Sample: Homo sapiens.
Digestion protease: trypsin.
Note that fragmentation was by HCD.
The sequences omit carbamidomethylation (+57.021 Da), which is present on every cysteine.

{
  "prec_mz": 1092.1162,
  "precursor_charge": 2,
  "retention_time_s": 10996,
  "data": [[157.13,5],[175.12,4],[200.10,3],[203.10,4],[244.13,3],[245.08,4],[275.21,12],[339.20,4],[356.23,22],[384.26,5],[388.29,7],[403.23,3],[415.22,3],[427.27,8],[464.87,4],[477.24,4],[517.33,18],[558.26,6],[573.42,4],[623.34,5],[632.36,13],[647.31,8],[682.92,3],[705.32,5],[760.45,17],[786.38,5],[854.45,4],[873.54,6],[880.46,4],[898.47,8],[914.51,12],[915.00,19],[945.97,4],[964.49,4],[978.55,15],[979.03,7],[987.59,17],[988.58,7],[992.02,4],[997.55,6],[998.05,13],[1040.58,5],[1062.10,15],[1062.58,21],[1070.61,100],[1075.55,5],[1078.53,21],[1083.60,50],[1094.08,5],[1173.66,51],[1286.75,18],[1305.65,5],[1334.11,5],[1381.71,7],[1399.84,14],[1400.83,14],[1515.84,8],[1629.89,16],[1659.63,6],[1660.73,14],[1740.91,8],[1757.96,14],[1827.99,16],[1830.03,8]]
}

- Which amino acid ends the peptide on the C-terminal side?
  Lysine, written K.

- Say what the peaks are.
  245.08 = int DE; 275.21 = y2; 339.20 = b3-NH3; 356.23 = b3; 388.29 = y3; 427.27 = b4; 517.33 = y4; 632.36 = y5; 760.45 = y6; 873.54 = y7; 880.46 = b8-NH3; 898.47 = b15++; 914.51 = y15++; 978.55 = y16++; 987.59 = y8; 1083.60 = precursor-NH3++; 1173.66 = y9; 1286.75 = y10; 1399.84 = y11; 1400.83 = y11 isotope; 1827.99 = y15

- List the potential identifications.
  {"(carb)-ALKAQNDLIWNIKDELKK": 0.99}